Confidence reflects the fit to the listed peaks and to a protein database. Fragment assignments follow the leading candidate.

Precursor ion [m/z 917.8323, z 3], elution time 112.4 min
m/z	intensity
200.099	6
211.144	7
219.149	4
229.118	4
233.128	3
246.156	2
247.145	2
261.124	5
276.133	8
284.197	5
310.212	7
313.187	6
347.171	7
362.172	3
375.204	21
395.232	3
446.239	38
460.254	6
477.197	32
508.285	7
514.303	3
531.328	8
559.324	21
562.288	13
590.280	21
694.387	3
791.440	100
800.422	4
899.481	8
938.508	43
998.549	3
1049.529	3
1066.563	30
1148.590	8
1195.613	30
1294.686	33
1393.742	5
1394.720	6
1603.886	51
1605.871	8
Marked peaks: 211.144 internal-IP; 219.149 a2; 229.118 internal-DI; 233.128 internal-PY-CO; 246.156 y2; 247.145 b2; 261.124 internal-PY; 276.133 internal-FQ; 310.212 internal-PLV; 313.187 internal-QAI; 347.171 internal-FQA; 362.172 internal-PYT; 375.204 b3; 446.239 b4; 460.254 internal-FQAI; 477.197 internal-PYTD; 508.285 y4; 531.328 a5; 559.324 b5; 590.280 internal-PYTDI; 694.387 y6; 791.440 y7; 938.508 y8; 1049.529 y9-NH3; 1066.563 y9; 1148.590 b10; 1195.613 y10; 1294.686 y11; 1393.742 y12; 1603.886 y14
Candidates:
* VFQAIPYTDIPLVVEQFPSVYVAR (confidence 99%)
Modified residues: none
Molecular formula: C132H199N29O35
Error: +2.4 ppm
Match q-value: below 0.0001
Stretches of unproven order: V1-F2, P6-I10, P11-L12, S19-V20, Y21-V22, A23-R24

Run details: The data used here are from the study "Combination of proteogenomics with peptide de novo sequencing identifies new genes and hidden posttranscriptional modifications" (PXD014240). Sample: Sordaria macrospora. Conditions of this sample: strain: R19027 (wild type); genotype: wild type; genome: PRJNA391581; material: mycelium; time: 7 days; medium: BMM liquid medium; method: trypsin digestion, pH 8. Enzymatic digestion was performed using trypsin.